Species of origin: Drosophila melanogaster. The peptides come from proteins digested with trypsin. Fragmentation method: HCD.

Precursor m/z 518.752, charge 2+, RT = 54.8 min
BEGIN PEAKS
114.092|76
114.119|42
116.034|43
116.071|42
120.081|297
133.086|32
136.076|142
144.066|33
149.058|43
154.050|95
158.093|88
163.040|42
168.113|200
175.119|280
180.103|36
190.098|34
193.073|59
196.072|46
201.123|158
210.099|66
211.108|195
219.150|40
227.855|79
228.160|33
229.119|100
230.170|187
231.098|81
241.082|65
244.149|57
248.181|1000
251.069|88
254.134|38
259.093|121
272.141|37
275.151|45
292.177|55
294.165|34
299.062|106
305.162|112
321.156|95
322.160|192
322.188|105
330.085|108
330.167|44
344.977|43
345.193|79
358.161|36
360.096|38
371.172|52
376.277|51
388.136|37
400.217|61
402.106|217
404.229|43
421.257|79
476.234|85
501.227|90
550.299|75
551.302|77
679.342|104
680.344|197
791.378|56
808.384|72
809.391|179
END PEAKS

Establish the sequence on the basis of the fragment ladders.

The precursor, m/z 518.752 with charge state 2+, has neutral mass 1035.489 Da.

y series | from C-terminus | start H2O + H+ (19.018):
y1 175.119: +156.101 = R
y2 322.188: +147.069 = F
y3 421.257: +99.069 = V
y4 550.299: +129.042 = E
y5 679.342: +129.043 = E
y6 808.384: +129.042 = E
What is left from the last y ion to MH+: 228.11 = possibly D + L/I, or E + V, or M + P (order not shown)

b series, read from the N-terminus, beginning at a proton (1.007):
b2 229.119: +228.112 = possibly D + L/I, or E + V, or M + P (order not shown)
b3 358.161: +129.042 = E

Result: (228.112 Da)EEEVFR, incomplete where a mass is shown.

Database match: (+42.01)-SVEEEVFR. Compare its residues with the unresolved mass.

The gap of 228.112 is (+42.01)-SV, calculated 228.111.
Peptide mass: 1035.487 Da (calculated).

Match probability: 99%
Annotated peaks: 120.081 F immonium, 158.093 y_1-NH3+, 175.119 y_1+, 201.123 a_2+, 211.108 b_2-H2O+, 229.119 b_2+, 305.162 y_2-NH3+, 322.188 y_2+, 330.167 a_3+, 358.161 b_3+, 388.136 int(EEE), 404.229 y_3-NH3+, 421.257 y_3+, 550.299 y_4+, 679.342 y_5+, 808.384 y_6+